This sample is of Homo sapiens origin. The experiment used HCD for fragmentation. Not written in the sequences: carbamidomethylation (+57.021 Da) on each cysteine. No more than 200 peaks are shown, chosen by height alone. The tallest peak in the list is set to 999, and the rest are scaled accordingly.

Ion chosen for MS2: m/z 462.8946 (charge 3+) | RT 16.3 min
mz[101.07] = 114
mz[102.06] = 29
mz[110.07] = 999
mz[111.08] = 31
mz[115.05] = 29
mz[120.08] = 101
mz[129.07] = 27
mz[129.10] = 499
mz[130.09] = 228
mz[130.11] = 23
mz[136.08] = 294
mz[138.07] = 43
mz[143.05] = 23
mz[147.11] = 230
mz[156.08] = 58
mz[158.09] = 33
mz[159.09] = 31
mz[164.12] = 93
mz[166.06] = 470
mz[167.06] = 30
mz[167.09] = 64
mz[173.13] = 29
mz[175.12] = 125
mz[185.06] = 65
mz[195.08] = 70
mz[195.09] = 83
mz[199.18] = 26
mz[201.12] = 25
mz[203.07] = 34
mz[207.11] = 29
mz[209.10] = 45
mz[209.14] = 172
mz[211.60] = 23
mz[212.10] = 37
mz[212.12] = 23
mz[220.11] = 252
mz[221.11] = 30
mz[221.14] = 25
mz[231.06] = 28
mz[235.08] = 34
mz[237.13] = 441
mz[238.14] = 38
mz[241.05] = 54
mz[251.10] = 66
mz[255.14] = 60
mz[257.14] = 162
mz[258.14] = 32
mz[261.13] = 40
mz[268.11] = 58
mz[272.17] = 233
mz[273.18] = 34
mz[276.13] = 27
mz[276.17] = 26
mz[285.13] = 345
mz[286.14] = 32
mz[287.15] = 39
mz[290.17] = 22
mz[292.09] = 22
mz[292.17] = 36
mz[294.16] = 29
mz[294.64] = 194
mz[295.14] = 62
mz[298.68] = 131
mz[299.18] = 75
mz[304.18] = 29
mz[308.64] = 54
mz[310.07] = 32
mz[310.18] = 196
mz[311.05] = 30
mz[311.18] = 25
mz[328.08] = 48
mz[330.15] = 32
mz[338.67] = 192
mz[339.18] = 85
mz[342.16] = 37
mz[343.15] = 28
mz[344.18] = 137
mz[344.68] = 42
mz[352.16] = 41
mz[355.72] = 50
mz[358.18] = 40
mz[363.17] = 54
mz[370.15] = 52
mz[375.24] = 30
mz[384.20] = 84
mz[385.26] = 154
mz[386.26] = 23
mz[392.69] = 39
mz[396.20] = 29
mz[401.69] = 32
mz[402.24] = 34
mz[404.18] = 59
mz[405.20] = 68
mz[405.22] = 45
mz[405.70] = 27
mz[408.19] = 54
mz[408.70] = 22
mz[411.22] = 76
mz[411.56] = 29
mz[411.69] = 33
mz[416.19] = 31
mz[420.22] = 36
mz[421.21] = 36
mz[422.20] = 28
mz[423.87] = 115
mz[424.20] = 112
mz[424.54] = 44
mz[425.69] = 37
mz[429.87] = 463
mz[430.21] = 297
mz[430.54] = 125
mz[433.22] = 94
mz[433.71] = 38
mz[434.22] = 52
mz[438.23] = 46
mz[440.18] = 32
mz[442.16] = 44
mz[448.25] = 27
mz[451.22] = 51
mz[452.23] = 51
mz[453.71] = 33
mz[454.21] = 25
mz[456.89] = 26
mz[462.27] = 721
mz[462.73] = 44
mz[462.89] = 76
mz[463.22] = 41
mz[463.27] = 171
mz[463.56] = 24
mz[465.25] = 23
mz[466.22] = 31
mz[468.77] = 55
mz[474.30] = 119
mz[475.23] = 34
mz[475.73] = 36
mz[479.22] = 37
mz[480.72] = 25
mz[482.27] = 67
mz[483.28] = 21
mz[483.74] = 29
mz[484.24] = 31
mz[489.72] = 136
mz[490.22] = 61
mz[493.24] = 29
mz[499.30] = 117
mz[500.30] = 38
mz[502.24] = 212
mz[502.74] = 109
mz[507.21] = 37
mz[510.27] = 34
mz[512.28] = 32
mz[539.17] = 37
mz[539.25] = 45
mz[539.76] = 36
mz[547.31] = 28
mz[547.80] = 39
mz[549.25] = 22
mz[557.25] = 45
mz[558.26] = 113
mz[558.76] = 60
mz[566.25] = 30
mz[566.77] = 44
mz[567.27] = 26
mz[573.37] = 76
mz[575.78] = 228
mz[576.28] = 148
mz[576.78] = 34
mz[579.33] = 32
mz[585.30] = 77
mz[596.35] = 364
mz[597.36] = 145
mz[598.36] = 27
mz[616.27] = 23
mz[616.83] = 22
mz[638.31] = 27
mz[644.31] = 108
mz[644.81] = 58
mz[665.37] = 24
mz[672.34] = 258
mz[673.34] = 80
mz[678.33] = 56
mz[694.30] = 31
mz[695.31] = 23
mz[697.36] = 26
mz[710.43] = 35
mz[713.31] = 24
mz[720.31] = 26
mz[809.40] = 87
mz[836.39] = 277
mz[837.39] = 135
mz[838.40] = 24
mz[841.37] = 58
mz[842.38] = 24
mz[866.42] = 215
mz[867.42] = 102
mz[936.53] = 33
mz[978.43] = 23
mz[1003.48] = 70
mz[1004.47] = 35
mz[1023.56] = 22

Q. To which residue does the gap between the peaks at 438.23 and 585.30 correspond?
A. Here the gap is 147.07, a match for phenylalanine (F) with its residue mass of 147.07.

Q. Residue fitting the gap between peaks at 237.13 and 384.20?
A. The spacing comes out at 147.07. That corresponds to phenylalanine (F), residue mass 147.07.

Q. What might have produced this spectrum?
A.
1. VHFHGHSFQYK: 99%

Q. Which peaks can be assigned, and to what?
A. imm. Q 101.07 | imm. H 110.07 | imm. H 13C 111.08 | imm. F 120.08 | y1-H2O 129.10 | y1-NH3 130.09 | y1-H2O 13C 130.11 | imm. Y 136.08 | y1 147.11 | a2 209.14 | b2 237.13 | b2 13C 238.14 | b4++ 261.13 | y2-H2O 292.17 | y2 310.18 | y2 13C 311.18 | FHG internal 342.16 | b6++ 358.18 | SFQ internal 363.17 | b3 384.20 | b7-H2O++ 392.69 | y6-H2O++ 396.20 | b7++ 401.69 | y6++ 405.20 | y6++ 13C 405.70 | y3-H2O 420.22 | y3-NH3 421.21 | HFH internal 422.20 | y10+++ 429.87 | y10+++ 13C 430.21 | y10+++ 13C2 430.54 | y7++ 433.71 | y3 438.23 | precursor-H2O+++ 456.89 | precursor+++ 462.89 | b8-H2O++ 466.22 | b8++ 475.23 | b8++ 13C 475.73 | HFHG internal 479.22 | y8-H2O++ 493.24 | y8++ 502.24 | y8++ 13C 502.74 | b9++ 539.25 | b9++ 13C 539.76 | y9-H2O++ 566.77 | y9-H2O++ 13C 567.27 | y9++ 575.78 | y9++ 13C 576.28 | y9++ 13C2 576.78 | y4 585.30 | y10++ 644.31 | y10++ 13C 644.81 | y5 672.34 | y5 13C 673.34 | y6 809.40 | y7 866.42 | y7 13C 867.42 | y8 1003.48